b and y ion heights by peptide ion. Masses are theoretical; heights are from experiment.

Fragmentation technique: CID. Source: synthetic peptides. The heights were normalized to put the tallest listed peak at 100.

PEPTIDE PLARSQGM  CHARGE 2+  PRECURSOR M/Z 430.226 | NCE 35
moz:150.058, h:5, ann:y1+
moz:207.080, h:6, ann:y2+
moz:211.144, h:22, ann:b2+
moz:263.161, h:3, ann:b5++
moz:282.181, h:4, ann:b3+
moz:327.190, h:12, ann:b6++
moz:335.138, h:1, ann:y3+
moz:355.701, h:13, ann:b7++
moz:381.700, h:3, ann:y7++
moz:422.170, h:45, ann:y4+
moz:438.282, h:5, ann:b4+
moz:525.314, h:3, ann:b5+
moz:578.271, h:9, ann:y5+
moz:649.309, h:100, ann:y6+
moz:653.373, h:14, ann:b6+
moz:710.394, h:13, ann:b7+
moz:762.393, h:24, ann:y7+

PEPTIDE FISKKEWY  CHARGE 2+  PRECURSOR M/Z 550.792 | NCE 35
moz:182.081, h:4, ann:y1+
moz:261.160, h:18, ann:b2+
moz:348.192, h:4, ann:b3+
moz:368.160, h:6, ann:y2+
moz:377.200, h:1, ann:y5++
moz:420.716, h:30, ann:y6++
moz:460.255, h:17, ann:b7++
moz:476.287, h:2, ann:b4+
moz:477.258, h:22, ann:y7++
moz:497.203, h:1, ann:y3+
moz:604.382, h:4, ann:b5+
moz:625.298, h:9, ann:y4+
moz:733.424, h:10, ann:b6+
moz:753.393, h:7, ann:y5+
moz:840.425, h:100, ann:y6+
moz:919.504, h:8, ann:b7+
moz:953.509, h:3, ann:y7+

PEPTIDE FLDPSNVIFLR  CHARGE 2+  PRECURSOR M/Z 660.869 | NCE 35
moz:261.160, h:19, ann:b2+
moz:288.203, h:3, ann:y2+
moz:376.187, h:38, ann:b3+
moz:435.271, h:17, ann:y3+
moz:473.239, h:20, ann:b4+
moz:530.793, h:39, ann:y9++
moz:548.355, h:18, ann:y4+
moz:560.271, h:1, ann:b5+
moz:587.335, h:2, ann:y10++
moz:647.424, h:5, ann:y5+
moz:674.314, h:2, ann:b6+
moz:761.467, h:3, ann:y6+
moz:773.383, h:10, ann:b7+
moz:848.499, h:4, ann:y7+
moz:886.467, h:13, ann:b8+
moz:945.552, h:100, ann:y8+
moz:1033.535, h:3, ann:b9+
moz:1060.579, h:84, ann:y9+
moz:1146.619, h:4, ann:b10+

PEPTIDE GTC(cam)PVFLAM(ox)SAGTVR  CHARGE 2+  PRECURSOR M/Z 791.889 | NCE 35
moz:274.187, h:6, ann:y2+
moz:319.107, h:10, ann:b3+
moz:375.235, h:12, ann:y3+
moz:416.160, h:2, ann:b4+
moz:432.257, h:46, ann:y4+
moz:503.294, h:18, ann:y5+
moz:515.228, h:15, ann:b5+
moz:584.313, h:1, ann:y11++
moz:590.326, h:32, ann:y6+
moz:632.840, h:63, ann:y12++
moz:662.297, h:22, ann:b6+
moz:712.855, h:100, ann:y13++
moz:737.361, h:42, ann:y7+
moz:763.379, h:7, ann:y14++
moz:775.381, h:38, ann:b7+
moz:808.398, h:81, ann:y8+
moz:846.418, h:14, ann:b8+
moz:921.482, h:63, ann:y9+
moz:993.453, h:16, ann:b9+
moz:1068.551, h:75, ann:y10+
moz:1080.485, h:8, ann:b10+
moz:1151.522, h:25, ann:b11+
moz:1167.619, h:6, ann:y11+
moz:1208.544, h:8, ann:b12+
moz:1264.672, h:93, ann:y12+
moz:1309.592, h:6, ann:b13+
moz:1408.660, h:12, ann:b14+